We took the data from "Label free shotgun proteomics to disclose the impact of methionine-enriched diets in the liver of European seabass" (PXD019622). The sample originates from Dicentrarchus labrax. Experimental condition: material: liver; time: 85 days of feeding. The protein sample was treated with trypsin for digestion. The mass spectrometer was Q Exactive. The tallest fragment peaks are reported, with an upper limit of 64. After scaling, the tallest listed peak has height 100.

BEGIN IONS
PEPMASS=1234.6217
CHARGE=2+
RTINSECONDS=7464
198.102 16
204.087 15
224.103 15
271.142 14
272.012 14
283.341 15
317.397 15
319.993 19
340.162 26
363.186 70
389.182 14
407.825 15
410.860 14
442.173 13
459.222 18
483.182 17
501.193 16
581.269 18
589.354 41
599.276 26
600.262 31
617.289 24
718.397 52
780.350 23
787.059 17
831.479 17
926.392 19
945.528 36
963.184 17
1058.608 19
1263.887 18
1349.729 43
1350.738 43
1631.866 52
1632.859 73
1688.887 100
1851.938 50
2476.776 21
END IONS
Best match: GTTSGNVYGPGQGSFLNIELISEK (prob. 0.90)
Modified residues: none | Chemical formula: C108H170N28O38 | Monoisotopic mass: 2467.2231 Da | Precursor mass error: +2.3 ppm | Bond coverage: 10 of 23 | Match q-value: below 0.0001 | Source protein: Dihydropyrimidine dehydrogenase [NADP(+)] (dpydb, A0A8C4DAH5) | Protein positions: 590-613 | Precursor neutral mass: 2467.229 Da | Stretches of unproven order: G1-V7, P10-Q12, G13-F15, S22-K24
What each peak is: y3 = 363.19, y5 = 589.35, y6 = 718.40, y7 = 831.48, y8 = 945.53, y9 = 1058.61, y12 = 1349.73, y15 = 1631.87, y16 = 1688.89, y17 = 1851.94, b7 = 617.29, b8 = 780.35, b6-NH3 = 501.19, b7-H2O = 599.28, b7-NH3 = 600.26, internal-GNV = 271.14, internal-GPGQ = 340.16, y12 M+1 = 1350.74, y15 M+1 = 1632.86